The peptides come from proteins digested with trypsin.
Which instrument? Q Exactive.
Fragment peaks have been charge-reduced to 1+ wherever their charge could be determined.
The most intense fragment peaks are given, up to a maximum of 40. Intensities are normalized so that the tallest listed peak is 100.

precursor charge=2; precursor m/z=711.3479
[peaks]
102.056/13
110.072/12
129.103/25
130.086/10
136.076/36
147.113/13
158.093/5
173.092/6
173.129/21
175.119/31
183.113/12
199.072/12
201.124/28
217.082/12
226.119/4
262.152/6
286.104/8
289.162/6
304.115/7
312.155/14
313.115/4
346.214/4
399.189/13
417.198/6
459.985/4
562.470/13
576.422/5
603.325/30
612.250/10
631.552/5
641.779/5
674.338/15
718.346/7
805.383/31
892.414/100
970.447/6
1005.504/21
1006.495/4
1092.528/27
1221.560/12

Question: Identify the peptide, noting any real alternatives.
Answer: LSESLSSDSQVNR
Probability correct: 0.99
Lower-ranked matches: none found

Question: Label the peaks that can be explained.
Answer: 102.056: Imm-E, 158.093: y(1)-NH3, 173.129: a(2), 175.119: y(1), 183.113: b(2)-H2O, 199.072: internal SE-H2O, 201.124: b(2), 217.082: internal SE, 286.104: internal SES-H2O, 289.162: y(2), 304.115: internal SES, 312.155: b(3)-H2O, 399.189: b(4)-H2O, 417.198: b(4), 603.325: y(5), 718.346: y(6), 805.383: y(7), 892.414: y(8), 1005.504: y(9), 1092.528: y(10), 1221.560: y(11)

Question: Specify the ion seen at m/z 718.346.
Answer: The identity of the m/z 718.346 peak is y(6): the last 6 residues (DSQVNR), charge 1+.